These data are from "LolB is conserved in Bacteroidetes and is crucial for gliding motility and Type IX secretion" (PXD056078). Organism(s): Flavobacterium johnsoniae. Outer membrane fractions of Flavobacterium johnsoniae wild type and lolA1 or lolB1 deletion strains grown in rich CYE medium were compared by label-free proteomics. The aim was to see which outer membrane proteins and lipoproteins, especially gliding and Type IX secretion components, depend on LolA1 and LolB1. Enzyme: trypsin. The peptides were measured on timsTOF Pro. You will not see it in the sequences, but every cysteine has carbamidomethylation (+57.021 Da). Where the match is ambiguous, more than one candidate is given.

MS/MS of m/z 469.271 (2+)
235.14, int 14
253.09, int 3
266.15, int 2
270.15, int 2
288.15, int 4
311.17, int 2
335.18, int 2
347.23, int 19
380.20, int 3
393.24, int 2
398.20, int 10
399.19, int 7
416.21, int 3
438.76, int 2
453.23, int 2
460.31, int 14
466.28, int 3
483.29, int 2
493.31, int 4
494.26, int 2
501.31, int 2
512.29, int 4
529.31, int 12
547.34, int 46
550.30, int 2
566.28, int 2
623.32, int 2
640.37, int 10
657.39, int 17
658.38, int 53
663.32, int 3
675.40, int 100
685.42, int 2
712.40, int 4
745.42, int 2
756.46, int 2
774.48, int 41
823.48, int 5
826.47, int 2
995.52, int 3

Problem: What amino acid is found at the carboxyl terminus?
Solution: Residue: lysine (K).

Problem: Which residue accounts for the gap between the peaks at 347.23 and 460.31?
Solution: The gap amounts to 113.08; the matching residue is leucine or isoleucine (L/I) at residue mass 113.08.

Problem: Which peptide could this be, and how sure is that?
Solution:
#1 YVQSLSLK, probability 99%

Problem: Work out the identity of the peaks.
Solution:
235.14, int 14 a2
253.09, int 3 n/a
266.15, int 2 n/a
270.15, int 2 n/a
288.15, int 4 n/a
311.17, int 2 n/a
335.18, int 2 n/a
347.23, int 19 y3
380.20, int 3 n/a
393.24, int 2 n/a
398.20, int 10 n/a
399.19, int 7 n/a
416.21, int 3 n/a
438.76, int 2 n/a
453.23, int 2 n/a
460.31, int 14 y4
466.28, int 3 n/a
483.29, int 2 n/a
493.31, int 4 n/a
494.26, int 2 n/a
501.31, int 2 n/a
512.29, int 4 n/a
529.31, int 12 n/a
547.34, int 46 y5
550.30, int 2 n/a
566.28, int 2 n/a
623.32, int 2 n/a
640.37, int 10 n/a
657.39, int 17 y6-H2O
658.38, int 53 y6-NH3
663.32, int 3 n/a
675.40, int 100 y6
685.42, int 2 n/a
712.40, int 4 n/a
745.42, int 2 n/a
756.46, int 2 y7-H2O
774.48, int 41 y7
823.48, int 5 n/a
826.47, int 2 n/a
995.52, int 3 n/a